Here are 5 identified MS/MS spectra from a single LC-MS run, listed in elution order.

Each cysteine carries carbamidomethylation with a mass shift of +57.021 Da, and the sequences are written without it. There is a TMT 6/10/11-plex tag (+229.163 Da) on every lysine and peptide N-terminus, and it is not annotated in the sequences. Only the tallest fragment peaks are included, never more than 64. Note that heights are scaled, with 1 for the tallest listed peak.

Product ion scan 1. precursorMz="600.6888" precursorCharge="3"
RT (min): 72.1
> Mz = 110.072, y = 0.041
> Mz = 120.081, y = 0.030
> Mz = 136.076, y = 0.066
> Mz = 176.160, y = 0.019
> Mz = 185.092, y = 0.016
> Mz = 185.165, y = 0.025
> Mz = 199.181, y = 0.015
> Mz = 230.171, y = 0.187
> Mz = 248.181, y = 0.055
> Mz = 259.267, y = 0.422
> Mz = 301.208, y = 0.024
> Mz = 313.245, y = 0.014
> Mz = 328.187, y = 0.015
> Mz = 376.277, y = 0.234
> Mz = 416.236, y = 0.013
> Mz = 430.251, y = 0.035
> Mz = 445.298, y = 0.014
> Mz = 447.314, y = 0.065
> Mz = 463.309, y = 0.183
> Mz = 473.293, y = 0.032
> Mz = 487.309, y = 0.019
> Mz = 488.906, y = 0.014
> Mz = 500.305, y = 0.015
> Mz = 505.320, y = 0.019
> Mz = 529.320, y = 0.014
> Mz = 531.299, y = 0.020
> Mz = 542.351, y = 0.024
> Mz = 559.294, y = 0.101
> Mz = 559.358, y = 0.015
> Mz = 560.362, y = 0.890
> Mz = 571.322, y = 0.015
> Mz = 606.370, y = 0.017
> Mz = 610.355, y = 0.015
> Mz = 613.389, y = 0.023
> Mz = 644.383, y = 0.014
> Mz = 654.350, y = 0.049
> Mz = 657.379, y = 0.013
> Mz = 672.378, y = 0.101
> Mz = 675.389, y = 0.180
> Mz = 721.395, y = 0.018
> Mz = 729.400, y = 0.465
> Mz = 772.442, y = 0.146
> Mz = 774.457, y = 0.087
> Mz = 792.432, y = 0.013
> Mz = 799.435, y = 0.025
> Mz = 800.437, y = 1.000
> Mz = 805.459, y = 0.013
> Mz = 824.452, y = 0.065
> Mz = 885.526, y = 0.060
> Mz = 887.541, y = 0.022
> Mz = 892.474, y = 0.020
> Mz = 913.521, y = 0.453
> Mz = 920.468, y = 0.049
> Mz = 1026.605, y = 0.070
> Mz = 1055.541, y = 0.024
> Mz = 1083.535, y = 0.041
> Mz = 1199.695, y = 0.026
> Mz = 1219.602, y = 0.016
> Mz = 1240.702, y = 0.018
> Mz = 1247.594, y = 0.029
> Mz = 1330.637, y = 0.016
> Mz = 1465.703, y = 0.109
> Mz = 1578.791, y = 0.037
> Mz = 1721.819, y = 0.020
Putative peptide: AEELGAIIVDPSK 99%
Chemical formula: C75[13C]8H140N16[15N]2O25
Matched intensity: 74%
Cleavages seen: 12 of 12
Taxon: Bacillus subtilis
Measured neutral mass: 1799.045 Da
Order not fixed by the main ion series: none
Matched peaks:
- 185.092: int(PS)
- 230.171: whole tag
- 301.208: b1
- 328.187: int(IVD)
- 376.277: y1
- 430.251: b2
- 445.298: y2-H2O
- 463.309: y2
- 531.299: a3
- 542.351: y3-H2O
- 559.294: b3
- 560.362: y3
- 644.383: a4
- 657.379: y4-H2O
- 672.378: b4
- 675.389: y4
- 729.400: b5
- 772.442: a6
- 774.457: y5
- 800.437: b6
- 885.526: a7
- 887.541: y6
- 913.521: b7
- 1026.605: b8
- 1240.702: b10

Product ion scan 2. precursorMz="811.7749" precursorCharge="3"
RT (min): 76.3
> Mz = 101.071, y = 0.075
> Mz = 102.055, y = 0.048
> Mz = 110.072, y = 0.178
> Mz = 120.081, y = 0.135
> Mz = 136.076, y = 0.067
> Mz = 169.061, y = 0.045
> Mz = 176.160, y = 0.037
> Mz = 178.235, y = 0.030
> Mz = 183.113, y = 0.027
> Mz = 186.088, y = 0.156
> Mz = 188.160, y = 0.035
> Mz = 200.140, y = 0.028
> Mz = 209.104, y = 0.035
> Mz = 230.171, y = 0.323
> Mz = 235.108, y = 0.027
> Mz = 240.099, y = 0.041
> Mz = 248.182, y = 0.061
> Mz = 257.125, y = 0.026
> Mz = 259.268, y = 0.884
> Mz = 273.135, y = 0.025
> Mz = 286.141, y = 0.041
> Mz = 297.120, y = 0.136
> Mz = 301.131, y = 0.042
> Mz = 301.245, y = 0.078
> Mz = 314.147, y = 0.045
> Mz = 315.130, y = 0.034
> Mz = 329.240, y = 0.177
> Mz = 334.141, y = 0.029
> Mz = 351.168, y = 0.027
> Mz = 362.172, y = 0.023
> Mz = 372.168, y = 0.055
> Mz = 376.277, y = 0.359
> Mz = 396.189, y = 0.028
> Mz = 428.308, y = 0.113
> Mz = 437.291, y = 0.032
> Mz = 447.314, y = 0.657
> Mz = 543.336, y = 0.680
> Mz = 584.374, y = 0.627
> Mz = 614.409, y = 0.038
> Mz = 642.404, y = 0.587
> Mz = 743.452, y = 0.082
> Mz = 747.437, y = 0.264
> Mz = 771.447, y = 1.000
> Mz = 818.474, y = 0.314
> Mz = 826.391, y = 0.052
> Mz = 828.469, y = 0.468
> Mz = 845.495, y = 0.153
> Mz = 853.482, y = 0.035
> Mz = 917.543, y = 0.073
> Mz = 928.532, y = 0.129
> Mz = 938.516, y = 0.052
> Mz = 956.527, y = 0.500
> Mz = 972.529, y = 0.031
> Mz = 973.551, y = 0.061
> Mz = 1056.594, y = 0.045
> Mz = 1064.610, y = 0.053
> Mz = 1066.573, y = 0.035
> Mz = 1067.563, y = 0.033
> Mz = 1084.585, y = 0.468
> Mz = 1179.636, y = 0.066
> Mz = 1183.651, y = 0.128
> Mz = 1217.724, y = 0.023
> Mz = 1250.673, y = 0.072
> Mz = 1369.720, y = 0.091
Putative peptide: VVDVEGQQVADFVAYHAK 99%
Chemical formula: C105[13C]8H175N25[15N]2O32
Matched intensity: 84%
Cleavages seen: 17 of 17
Taxon: Bacillus subtilis
Measured neutral mass: 2432.303 Da
Order not fixed by the main ion series: none
Matched peaks:
- 101.071: immonium Q
- 102.055: immonium E
- 110.072: immonium H
- 120.081: immonium F
- 136.076: immonium Y
- 186.088: int(GQ)
- 209.104: int(HA)
- 230.171: whole tag
- 235.108: int(AY)
- 257.125: int(QQ)
- 273.135: int(YH-CO)
- 286.141: int(VEG)
- 297.120: int(EGQ-H2O)
- 301.131: int(YH)
- 301.245: a1
- 314.147: int(GQQ)
- 315.130: int(EGQ)
- 329.240: b1
- 334.141: int(ADF)
- 362.172: int(DFV)
- 372.168: int(AYH)
- 376.277: y1
- 428.308: b2
- 447.314: y2
- 543.336: b3
- 584.374: y3
- 614.409: a4
- 642.404: b4
- 743.452: a5
- 747.437: y4
- 771.447: b5
- 818.474: y5
- 828.469: b6
- 917.543: y6
- 928.532: a7
- 938.516: b7-H2O
- 956.527: b7
- 1056.594: a8
- 1064.610: y7
- 1066.573: b8-H2O
- 1067.563: b8-NH3
- 1084.585: b8
- 1179.636: y8
- 1183.651: b9
- 1250.673: y9
- 1369.720: b11

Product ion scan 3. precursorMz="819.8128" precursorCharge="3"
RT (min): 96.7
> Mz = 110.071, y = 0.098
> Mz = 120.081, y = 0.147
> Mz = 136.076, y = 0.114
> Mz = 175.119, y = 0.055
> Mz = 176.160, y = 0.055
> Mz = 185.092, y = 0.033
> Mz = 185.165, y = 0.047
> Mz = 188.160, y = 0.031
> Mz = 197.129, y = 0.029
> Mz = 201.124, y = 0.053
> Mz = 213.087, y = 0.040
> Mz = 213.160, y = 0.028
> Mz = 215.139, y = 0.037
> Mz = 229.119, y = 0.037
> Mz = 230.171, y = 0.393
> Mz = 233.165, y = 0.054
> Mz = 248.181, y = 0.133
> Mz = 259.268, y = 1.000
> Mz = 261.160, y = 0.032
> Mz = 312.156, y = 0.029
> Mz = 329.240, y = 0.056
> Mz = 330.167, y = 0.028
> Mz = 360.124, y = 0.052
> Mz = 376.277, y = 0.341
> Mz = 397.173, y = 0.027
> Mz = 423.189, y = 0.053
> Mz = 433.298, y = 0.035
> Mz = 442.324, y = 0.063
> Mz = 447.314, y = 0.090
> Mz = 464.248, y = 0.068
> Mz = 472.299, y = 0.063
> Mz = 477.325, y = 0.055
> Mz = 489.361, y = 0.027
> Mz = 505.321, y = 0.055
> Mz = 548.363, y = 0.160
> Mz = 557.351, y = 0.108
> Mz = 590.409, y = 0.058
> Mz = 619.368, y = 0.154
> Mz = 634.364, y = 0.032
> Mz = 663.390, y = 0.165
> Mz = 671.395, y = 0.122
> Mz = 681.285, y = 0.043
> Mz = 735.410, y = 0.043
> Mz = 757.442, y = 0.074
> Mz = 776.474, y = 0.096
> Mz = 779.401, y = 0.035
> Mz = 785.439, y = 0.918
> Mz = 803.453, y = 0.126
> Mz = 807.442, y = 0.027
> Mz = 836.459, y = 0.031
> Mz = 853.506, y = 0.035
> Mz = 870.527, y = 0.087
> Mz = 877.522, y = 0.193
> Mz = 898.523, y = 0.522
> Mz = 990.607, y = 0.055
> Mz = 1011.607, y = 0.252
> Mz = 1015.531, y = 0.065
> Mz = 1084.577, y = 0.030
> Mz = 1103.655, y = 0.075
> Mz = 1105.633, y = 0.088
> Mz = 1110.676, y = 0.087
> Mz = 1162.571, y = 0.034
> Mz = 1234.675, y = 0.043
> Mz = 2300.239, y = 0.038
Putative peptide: VIDNNIIVLEDLTLDTAK 99%
Chemical formula: C104[13C]8H191N23[15N]2O35
Matched intensity: 58%
Cleavages seen: 17 of 17
Taxon: Bacillus subtilis
Measured neutral mass: 2456.417 Da
Order not fixed by the main ion series: none
Matched peaks:
- 185.165: int(IV-CO)
- 197.129: int(LT-H2O)
- 201.124: int(ID-CO)
- 213.160: int(IV)
- 215.139: int(LT)
- 229.119: int(ID)
- 230.171: whole tag
- 312.156: int(DLT-H2O)
- 329.240: b1
- 330.167: int(DLT)
- 376.277: y1
- 442.324: b2
- 447.314: y2
- 548.363: y3
- 557.351: b3
- 634.364: y15 3+
- 663.390: y4
- 671.395: b4
- 757.442: a5
- 776.474: y5
- 785.439: b5
- 870.527: a6
- 877.522: y6
- 898.523: b6
- 990.607: y7
- 1011.607: b7
- 1105.633: y8
- 1110.676: b8
- 1234.675: y9

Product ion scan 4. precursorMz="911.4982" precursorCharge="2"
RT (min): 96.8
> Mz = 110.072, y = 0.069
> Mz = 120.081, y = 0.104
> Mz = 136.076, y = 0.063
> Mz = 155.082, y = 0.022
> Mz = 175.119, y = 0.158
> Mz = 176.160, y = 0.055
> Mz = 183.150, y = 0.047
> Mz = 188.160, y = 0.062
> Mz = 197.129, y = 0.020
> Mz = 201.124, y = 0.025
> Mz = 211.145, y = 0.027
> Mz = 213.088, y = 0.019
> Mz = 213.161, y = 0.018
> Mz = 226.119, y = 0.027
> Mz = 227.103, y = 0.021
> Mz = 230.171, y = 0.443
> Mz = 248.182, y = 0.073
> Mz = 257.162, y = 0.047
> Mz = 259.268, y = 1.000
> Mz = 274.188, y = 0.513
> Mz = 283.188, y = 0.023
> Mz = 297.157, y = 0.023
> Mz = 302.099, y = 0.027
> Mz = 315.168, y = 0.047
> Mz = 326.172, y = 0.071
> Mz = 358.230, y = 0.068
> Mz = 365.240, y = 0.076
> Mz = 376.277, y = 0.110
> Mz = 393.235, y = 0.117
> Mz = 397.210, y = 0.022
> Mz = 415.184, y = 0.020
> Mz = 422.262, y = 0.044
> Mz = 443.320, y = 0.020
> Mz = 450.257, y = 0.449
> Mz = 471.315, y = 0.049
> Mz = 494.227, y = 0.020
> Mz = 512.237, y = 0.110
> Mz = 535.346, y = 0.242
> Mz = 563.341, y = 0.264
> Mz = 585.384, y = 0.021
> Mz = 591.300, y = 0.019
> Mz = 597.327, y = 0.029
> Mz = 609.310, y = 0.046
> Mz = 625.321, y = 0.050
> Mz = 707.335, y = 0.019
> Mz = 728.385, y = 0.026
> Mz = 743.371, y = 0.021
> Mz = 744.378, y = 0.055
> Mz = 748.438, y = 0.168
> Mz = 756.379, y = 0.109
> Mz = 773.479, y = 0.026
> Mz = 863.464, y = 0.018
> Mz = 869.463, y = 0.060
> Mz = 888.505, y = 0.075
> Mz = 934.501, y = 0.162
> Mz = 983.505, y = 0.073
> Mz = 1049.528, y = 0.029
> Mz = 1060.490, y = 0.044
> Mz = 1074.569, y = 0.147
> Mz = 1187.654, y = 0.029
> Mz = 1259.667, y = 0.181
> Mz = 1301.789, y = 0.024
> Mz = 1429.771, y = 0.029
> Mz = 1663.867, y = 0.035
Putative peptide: YGIPIDADLVFDVR 99%
Chemical formula: C82[13C]4H133N18[15N]O24
Matched intensity: 62%
Cleavages seen: 10 of 13
Taxon: Bacillus subtilis
Measured neutral mass: 1820.982 Da
Order not fixed by the main ion series: P4-I5, V10-D12
Matched peaks:
- 120.081: immonium F
- 136.076: immonium Y
- 175.119: y1
- 183.150: int(IP-CO)
- 211.145: int(IP)
- 213.161: int(LV)
- 230.171: whole tag
- 257.162: y2-NH3
- 274.188: y2
- 302.099: int(DAD)
- 326.172: int(PID)
- 365.240: a1
- 393.235: b1
- 397.210: int(PIDA)
- 415.184: int(IDAD)
- 422.262: a2
- 450.257: b2
- 512.237: int(PIDAD)
- 535.346: a3
- 563.341: b3
- 625.321: int(PIDADL)
- 748.438: y6
- 773.479: b5
- 863.464: y7
- 888.505: b6
- 934.501: y8
- 1049.528: y9
- 1074.569: b8
- 1187.654: b9
- 1259.667: y11
- 1429.771: y13

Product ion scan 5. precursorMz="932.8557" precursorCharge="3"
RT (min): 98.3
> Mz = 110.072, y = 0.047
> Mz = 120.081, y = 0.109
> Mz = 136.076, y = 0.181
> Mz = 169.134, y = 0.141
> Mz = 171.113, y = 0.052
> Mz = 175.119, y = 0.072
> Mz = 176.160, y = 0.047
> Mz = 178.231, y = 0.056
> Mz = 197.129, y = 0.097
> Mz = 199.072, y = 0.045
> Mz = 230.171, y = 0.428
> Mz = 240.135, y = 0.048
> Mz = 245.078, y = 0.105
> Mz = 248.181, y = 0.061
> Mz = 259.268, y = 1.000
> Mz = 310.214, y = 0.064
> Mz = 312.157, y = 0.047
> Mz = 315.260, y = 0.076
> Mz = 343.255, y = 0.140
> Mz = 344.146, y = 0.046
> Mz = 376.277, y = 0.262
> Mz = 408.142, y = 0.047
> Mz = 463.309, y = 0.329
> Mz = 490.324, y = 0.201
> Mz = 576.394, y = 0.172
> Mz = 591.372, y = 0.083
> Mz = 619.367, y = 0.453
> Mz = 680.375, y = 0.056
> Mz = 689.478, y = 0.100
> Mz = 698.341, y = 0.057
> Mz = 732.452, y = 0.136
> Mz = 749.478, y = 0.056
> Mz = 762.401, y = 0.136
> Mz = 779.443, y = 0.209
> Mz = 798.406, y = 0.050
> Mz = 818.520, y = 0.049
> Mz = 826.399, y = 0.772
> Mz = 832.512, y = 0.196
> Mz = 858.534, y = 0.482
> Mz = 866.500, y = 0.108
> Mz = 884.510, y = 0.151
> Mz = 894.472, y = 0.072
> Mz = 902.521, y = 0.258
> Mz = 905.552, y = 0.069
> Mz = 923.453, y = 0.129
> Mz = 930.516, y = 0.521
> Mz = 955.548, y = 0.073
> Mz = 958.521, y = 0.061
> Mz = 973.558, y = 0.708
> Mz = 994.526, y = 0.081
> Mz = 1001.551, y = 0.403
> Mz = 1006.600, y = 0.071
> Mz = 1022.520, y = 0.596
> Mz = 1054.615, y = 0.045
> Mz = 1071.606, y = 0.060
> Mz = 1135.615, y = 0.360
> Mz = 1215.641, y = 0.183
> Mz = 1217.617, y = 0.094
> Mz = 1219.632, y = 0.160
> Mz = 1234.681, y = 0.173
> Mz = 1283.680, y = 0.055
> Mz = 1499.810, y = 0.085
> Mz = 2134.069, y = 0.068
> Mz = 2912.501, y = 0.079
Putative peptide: YM(ox)TGQPVLVGTVAVETSELISK 99%
Chemical formula: C119[13C]8H212N26[15N]2O39S
Matched intensity: 37%
Cleavages seen: 13 of 21
Taxon: Bacillus subtilis
Measured neutral mass: 2795.545 Da
Order not fixed by the main ion series: Y1-G4, G10-E15
Matched peaks:
- 136.076: immonium Y
- 230.171: whole tag
- 310.214: int(PVL)
- 376.277: y1
- 463.309: y2
- 576.394: y3
- 689.478: y4
- 698.341: b4
- 762.401: b5-CH4SO
- 798.406: a5
- 818.520: y5
- 826.399: b5
- 905.552: y6
- 923.453: b6
- 958.521: b7-CH4SO
- 994.526: a7
- 1006.600: y7
- 1022.520: b7
- 1071.606: b8-CH4SO
- 1135.615: b8
- 1234.681: b9

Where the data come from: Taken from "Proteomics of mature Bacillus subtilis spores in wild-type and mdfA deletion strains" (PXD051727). Sample origin: Bacillus subtilis PY79. The proteins were cleaved with trypsin. Analysis was carried out on Orbitrap Fusion.